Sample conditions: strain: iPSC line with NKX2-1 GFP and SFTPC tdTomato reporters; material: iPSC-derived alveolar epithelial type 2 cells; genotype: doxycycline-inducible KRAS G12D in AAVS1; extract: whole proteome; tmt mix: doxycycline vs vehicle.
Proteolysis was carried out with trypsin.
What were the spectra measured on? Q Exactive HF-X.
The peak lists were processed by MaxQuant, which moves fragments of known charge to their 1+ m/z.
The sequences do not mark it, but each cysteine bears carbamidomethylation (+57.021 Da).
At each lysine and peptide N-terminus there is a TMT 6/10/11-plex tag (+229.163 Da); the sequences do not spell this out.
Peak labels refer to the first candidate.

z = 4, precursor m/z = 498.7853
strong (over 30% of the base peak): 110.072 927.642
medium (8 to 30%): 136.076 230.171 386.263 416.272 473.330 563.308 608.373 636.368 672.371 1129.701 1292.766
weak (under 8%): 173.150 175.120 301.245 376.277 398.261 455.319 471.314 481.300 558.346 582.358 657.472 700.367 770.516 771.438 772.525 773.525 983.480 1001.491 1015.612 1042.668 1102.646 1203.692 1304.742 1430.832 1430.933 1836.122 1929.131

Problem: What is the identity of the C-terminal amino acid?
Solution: Lysine, symbol K.

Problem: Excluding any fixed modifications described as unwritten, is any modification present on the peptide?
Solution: Yes. Modification(s): oxidation on M3.

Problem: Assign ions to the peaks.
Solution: 927.642 (y4); 110.072 (Imm-H); 230.171 (cleaved tag); 473.330 (y2); 672.371 (a4); 136.076 (Imm-Y); 636.368 (b4-CH4SO); 416.272 (b2); 1129.701 (y6); 563.308 (b3); 1292.766 (y7); 700.367 (b4); 455.319 (y2-H2O); 1001.491 (b7-CH4SO); 376.277 (y1); 301.245 (a1); 1042.668 (y5); 398.261 (b2-H2O)

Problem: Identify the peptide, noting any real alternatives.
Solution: VSM[Oxidation]HYSDPKPK
Probability correct: 99%

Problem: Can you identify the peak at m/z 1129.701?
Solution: Identity of m/z 1129.701: y6 - the last 6 residues (SDPKPK), charge 1+.

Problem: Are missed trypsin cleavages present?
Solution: No missed cleavages.